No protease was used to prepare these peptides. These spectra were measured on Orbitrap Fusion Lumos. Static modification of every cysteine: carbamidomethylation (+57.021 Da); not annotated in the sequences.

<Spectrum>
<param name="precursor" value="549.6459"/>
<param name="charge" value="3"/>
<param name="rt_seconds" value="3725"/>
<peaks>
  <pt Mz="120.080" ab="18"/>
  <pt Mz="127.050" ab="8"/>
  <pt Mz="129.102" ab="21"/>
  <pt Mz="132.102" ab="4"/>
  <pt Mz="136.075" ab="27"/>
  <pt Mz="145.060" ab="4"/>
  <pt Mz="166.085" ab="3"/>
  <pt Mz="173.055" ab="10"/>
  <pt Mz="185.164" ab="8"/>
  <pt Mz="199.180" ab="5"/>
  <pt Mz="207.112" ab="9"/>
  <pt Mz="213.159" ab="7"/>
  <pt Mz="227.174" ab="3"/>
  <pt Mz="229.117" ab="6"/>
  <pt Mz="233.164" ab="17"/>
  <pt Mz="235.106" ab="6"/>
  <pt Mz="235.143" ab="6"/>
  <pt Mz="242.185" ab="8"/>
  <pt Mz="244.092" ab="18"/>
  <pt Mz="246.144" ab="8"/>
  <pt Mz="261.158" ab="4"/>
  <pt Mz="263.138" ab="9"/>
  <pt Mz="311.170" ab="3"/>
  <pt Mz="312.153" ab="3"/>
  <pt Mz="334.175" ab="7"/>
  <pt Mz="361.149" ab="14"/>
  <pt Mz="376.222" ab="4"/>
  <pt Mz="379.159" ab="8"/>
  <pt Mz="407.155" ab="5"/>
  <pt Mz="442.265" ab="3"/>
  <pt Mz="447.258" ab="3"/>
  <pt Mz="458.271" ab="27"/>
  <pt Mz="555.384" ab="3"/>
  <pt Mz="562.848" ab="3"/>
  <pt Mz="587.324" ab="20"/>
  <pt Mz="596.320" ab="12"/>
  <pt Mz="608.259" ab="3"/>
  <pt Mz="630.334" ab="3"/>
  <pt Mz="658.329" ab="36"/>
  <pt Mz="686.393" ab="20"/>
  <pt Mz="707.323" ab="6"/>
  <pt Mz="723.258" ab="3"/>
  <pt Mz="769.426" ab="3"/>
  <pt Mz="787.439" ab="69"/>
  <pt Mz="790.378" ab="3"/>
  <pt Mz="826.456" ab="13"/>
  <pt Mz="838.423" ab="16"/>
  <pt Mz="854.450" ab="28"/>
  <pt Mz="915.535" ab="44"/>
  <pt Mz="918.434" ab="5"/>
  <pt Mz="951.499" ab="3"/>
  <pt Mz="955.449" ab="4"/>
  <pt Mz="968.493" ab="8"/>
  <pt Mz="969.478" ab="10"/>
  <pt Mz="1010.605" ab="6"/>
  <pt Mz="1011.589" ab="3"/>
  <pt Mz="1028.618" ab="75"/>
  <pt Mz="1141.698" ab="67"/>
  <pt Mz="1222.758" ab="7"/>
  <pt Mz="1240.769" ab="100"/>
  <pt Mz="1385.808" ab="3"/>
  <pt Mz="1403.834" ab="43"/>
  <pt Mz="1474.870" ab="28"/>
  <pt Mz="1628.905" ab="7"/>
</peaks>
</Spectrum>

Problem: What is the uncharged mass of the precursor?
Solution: The calculation (m/z − 1.00728) × 3 returns 1645.916 Da.

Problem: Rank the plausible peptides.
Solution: GDAYVILKTVQLRNG, 0.99

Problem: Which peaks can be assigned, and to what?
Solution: 587.324 = y(5) | 686.393 = y(6) | 787.439 = y(7) | 915.535 = y(8) | 458.271 = y(8)++ | 1028.618 = y(9) | 1141.698 = y(10) | 1240.769 = y(11) | 1403.834 = y(12) | 1474.870 = y(13) | 173.055 = b(2) | 244.092 = b(3) | 407.155 = b(4) | 769.426 = y(7)-H2O | 1010.605 = y(9)-H2O | 1011.589 = y(9)-NH3 | 1222.758 = y(11)-H2O | 145.060 = a(2) | 379.159 = a(4) | 185.164 = int. VI-CO | 199.180 = int. IL-CO | 207.112 = int. AY-CO | 213.159 = int. VI | 227.174 = int. IL | 235.106 = int. AY | 235.143 = int. YV-CO | 242.185 = int. LK | 263.138 = int. YV | 334.175 = int. AYV | 376.222 = int. YVI | 442.265 = int. TVQL | 447.258 = int. AYVI | 136.075 = Y immonium

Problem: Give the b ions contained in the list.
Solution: b2, b3 and b4.

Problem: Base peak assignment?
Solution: That peak, m/z 1240.769, is y(11): the last 11 residues (VILKTVQLRNG), charge 1+.